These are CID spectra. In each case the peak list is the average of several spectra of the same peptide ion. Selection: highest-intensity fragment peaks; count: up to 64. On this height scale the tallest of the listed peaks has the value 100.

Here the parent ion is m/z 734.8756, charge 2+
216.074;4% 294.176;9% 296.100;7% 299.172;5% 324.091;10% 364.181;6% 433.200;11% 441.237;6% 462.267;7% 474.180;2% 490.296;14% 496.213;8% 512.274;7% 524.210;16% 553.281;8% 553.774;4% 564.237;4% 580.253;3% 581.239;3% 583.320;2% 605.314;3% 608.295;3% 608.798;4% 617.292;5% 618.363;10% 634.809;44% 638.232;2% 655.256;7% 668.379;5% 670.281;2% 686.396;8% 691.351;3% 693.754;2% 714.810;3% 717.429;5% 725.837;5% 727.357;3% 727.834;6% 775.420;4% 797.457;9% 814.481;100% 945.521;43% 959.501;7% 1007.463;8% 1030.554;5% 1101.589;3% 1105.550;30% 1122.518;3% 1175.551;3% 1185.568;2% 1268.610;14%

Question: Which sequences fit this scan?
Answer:
1. SIYC(cam)MPVRPAFK	99%

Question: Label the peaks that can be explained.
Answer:
294.176 y2
296.100 int. YC(cam)-CO
324.091 int. YC(cam)
364.181 b3
462.267 y4
496.213 a4
524.210 b4
553.281 y9++
553.774 y9++ 13C
618.363 y5
634.809 y10++
668.379 int. PVRPAF
691.351 y11++
717.429 y6
797.457 y7-NH3
814.481 y7
945.521 y8
1007.463 b8
1105.550 y9
1175.551 b10
1268.610 y10

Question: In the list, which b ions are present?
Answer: b3, b4, b8 and b10.

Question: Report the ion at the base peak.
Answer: Peak at m/z 814.481, assigned y7: the last 7 residues (PVRPAFK), charge 1+.

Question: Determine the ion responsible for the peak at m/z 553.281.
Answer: Identity of m/z 553.281: y9++ - the last 9 residues (CMPVRPAFK), charge 2+.